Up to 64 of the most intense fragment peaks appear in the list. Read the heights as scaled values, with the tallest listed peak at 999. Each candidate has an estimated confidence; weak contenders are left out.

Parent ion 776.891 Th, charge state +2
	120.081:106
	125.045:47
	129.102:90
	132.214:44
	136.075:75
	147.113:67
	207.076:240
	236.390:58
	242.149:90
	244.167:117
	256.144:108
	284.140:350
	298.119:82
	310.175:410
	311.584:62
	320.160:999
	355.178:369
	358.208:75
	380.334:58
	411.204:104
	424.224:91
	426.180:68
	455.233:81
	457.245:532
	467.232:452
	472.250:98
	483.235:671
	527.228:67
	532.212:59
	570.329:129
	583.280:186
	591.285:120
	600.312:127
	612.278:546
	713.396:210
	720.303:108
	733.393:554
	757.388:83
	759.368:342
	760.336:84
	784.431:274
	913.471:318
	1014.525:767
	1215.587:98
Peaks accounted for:
y1 +K: 147.113
y2 +P: 244.167
y3 +N: 358.208
y4 +N: 472.250
y5 +Q: 600.312
y6 +L: 713.396
y7 +A: 784.431
y8 +E: 913.471
y8++: 457.245
y9 +T: 1014.525
b2 +[Gln->pyro-Glu]-QW: 298.119
b3 +L: 411.204
y1-H2O: 129.102
y5-NH3: 583.280
Match: [Gln->pyro-Glu]-QWLQTEALQNNPK, confident, 99%
Molecular formula: C69H105N19O22 | Theoretical neutral mass: 1551.7682 Da | Share of listed intensity explained: 32% | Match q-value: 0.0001 | Precursor neutral mass: 1551.767 Da

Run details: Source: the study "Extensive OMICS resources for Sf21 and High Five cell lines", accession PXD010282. Species in the dataset: Spodoptera frugiperda and Trichoplusia ni. Experimental condition: strain: High Five; material: cells; extract: tryptic peptides, high pH reversed-phase prefractionated; method: MaxQuant Andromeda peak list, HCD FTMS. Protease used: trypsin. Fragments with a clear isotope pattern were recalculated as singly charged ions.